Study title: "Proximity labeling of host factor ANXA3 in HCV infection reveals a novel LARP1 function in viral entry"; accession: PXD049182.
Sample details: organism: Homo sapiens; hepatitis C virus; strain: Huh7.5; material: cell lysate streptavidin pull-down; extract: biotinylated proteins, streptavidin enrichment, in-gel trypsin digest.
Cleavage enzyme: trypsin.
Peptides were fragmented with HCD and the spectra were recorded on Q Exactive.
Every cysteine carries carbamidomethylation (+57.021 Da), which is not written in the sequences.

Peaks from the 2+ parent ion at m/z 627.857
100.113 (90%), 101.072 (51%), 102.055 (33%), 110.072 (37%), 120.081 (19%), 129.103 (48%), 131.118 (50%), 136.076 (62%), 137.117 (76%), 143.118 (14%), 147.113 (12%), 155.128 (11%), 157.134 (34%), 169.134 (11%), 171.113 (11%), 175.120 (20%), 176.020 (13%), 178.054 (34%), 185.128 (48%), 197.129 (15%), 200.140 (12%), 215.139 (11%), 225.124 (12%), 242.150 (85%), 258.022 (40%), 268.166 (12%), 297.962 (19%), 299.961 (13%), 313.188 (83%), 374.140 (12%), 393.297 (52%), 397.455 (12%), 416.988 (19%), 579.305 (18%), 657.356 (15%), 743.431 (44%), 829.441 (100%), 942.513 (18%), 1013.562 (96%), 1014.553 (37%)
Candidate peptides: {"LQAITASSANLR(+10)": "highly likely"}
Theoretical neutral mass: 1253.6967 Da; Protein: Lysine-specific demethylase 2A (KDM2A, Q9Y2K7); Residues: 819-830; Neutral mass: 1253.699 Da; Residues the ladder does not order: L1-Q2, T5-A6, S7-L11
Labelled peaks:
101.072 → immonium Q
185.128 → y1+
225.124 → b2-NH3+
242.150 → b2+
313.188 → b3+
657.356 → y6+
829.441 → y8+
1013.562 → y10+